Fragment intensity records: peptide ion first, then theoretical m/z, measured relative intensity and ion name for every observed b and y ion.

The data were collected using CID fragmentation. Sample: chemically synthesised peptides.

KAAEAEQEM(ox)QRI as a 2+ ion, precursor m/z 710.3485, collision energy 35
288.20: 8 y2
400.22: 17 b4
416.26: 17 y3
471.26: 17 b5
563.30: 42 y4
600.30: 33 b6
644.80: 100 b11++
646.30: 17 y11++
692.34: 58 y5
728.36: 8 b7
820.40: 67 y6
857.40: 33 b8
949.44: 58 y7
1004.44: 8 b9
1020.48: 83 y8
1132.49: 8 b10
1149.52: 33 y9
1220.56: 50 y10
1291.59: 42 y11

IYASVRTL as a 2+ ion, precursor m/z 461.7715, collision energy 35
233.15: 3 y2
277.15: 43 b2
348.19: 13 b3
389.25: 7 y3
396.22: 14 b7++
405.23: 9 y7++
435.22: 4 b4
488.32: 7 y4
534.29: 2 b5
575.35: 22 y5
646.39: 100 y6
690.39: 4 b6
791.44: 2 b7
809.45: 6 y7

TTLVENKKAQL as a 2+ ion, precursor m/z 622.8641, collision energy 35
203.10: 8 b2
260.16: 6 y2
316.19: 17 b3
331.20: 4 y3
351.22: 2 y6++
415.26: 16 b4
457.77: 5 b8++
459.29: 19 y4
465.27: 37 y8++
493.29: 3 b9++
521.82: 100 y9++
544.30: 7 b5
557.32: 27 b10++
572.34: 22 y10++
587.39: 17 y5
658.34: 3 b6
701.43: 36 y6
786.44: 5 b7
830.47: 67 y7
914.53: 19 b8
929.54: 39 y8
985.57: 21 b9
1042.63: 15 y9

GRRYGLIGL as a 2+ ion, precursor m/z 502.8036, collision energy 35
189.12: 100 y2
295.66: 33 b5++
302.21: 33 y3
352.20: 83 b6++
370.23: 50 b3
408.75: 100 b7++
415.29: 67 y4
437.26: 83 b8++
474.29: 17 y8++
791.48: 50 y7

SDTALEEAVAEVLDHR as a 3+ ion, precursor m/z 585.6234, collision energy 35
203.07: 6 b2
304.11: 3 b3
375.15: 3 b4
488.24: 4 b5
505.27: 1 y9++
569.80: 7 y10++
634.32: 37 y11++
690.86: 80 y12++
726.38: 44 y13++
768.40: 11 y6
776.90: 100 y14++
834.42: 3 y15++

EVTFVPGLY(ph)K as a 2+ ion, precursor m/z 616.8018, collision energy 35
229.12: 2 b2
329.15: 2 y5++
330.17: 2 b3
390.14: 6 y2
452.22: 2 y7++
477.23: 4 b4
503.23: 16 y3
552.28: 2 y9++
560.25: 4 y4
576.30: 17 b5
657.30: 100 y5
756.37: 20 y6
843.46: 1 b8
903.44: 8 y7
1004.49: 11 y8
1086.49: 1 b9